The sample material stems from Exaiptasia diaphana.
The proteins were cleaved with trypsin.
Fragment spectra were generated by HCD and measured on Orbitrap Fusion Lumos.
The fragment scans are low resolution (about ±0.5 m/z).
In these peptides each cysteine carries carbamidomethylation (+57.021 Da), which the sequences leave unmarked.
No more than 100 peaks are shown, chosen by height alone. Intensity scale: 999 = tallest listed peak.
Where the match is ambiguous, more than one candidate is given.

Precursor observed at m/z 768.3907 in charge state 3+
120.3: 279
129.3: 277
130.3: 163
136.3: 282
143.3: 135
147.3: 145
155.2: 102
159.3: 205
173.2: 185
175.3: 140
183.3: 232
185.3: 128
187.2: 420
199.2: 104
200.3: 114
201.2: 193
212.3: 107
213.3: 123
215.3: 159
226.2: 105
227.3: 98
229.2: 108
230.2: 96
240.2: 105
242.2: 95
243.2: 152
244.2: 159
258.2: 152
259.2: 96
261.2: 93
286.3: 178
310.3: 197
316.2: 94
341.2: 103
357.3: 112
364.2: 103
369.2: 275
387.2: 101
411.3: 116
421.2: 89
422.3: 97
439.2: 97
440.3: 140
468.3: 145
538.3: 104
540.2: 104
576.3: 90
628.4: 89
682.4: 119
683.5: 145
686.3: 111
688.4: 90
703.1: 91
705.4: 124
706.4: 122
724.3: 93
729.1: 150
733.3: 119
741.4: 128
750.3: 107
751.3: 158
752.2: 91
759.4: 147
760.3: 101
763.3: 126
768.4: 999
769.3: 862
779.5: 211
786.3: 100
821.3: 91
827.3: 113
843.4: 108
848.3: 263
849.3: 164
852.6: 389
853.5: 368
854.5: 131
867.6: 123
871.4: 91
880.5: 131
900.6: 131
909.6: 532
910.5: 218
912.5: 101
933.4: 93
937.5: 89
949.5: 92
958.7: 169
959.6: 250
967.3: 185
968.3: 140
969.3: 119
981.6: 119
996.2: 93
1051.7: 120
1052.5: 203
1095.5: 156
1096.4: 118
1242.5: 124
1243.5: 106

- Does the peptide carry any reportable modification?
  No reportable modification.

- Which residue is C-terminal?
  Lysine, symbol K.

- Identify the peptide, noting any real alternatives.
    EAGEVLFTDVFKDGTGVVEYK (secure)

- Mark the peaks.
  {"120.3": "imm. F", "136.3": "imm. Y", "147.3": "y1", "173.2": "a2", "183.3": "b2-18", "201.2": "b2", "240.2": "b3-18", "258.2": "b3", "310.3": "y2", "369.2": "b4-18", "387.2": "b4", "422.3": "y3-17", "439.2": "y3", "468.3": "b5-18", "538.3": "y4", "729.1": "y13(2+)", "779.5": "y14(2+)", "852.6": "y8", "909.6": "y16(2+)", "933.4": "b18(2+)", "967.3": "y9", "968.3": "y9 13C", "1052.5": "y19(2+)"}